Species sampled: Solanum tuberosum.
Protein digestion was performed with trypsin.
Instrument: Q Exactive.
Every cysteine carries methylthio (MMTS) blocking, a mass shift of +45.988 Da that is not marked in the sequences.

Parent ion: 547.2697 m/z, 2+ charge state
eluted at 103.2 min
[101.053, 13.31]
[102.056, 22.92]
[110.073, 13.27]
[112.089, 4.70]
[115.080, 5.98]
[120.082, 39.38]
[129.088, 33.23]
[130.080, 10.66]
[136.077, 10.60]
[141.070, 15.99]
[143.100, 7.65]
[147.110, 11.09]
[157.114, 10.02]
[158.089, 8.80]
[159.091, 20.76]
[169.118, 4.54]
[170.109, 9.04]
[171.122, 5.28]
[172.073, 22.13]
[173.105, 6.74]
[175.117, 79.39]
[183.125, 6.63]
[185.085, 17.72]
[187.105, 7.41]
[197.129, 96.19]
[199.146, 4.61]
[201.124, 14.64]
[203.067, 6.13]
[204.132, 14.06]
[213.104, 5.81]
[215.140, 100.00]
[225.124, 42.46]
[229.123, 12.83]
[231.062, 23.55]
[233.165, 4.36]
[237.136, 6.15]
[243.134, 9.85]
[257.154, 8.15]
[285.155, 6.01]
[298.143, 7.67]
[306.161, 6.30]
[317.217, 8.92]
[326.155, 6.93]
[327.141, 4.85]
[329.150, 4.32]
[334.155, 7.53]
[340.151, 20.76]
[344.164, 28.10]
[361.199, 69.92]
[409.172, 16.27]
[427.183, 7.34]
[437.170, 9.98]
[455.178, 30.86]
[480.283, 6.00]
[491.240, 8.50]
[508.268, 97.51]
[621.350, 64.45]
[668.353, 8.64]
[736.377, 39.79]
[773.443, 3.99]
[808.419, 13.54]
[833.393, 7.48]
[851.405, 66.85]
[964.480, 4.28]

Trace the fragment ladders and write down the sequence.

The precursor ion at m/z 547.2697 carries charge 2+, so its neutral mass is 1092.525 Da.

Beginning at water plus a proton (19.018), read the y ions from the C-terminus:
y1 175.117: +156.099 = R
y2 361.199: +186.082 = W
y3 508.268: +147.069 = F
y4 621.350: +113.082 = L/I
y5 736.377: +115.027 = D
y6 851.405: +115.028 = D
y7 964.480: +113.075 = L/I
Difference between MH+ and the last y ion: 129.05 = E

With a calculated mass of 1092.524 Da, ELDDLFWR is the matched peptide. The ladders do not distinguish L from I.

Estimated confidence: 99%
Peak labels: 175.117 (y1 +R); 361.199 (y2 +W); 508.268 (y3 +F); 621.350 (y4 +L); 736.377 (y5 +D); 851.405 (y6 +D); 964.480 (y7 +L); 243.134 (b2 +EL); 491.240 (y3-NH3); 833.393 (y6-H2O); 225.124 (b2-H2O); 340.151 (b3-H2O); 455.178 (b4-H2O); 102.056 (a1); 215.140 (a2); 203.067 (int. DD-CO); 231.062 (int. DD); 306.161 (int. FW-CO); 334.155 (int. FW); 120.082 (F immonium); 159.091 (W immonium)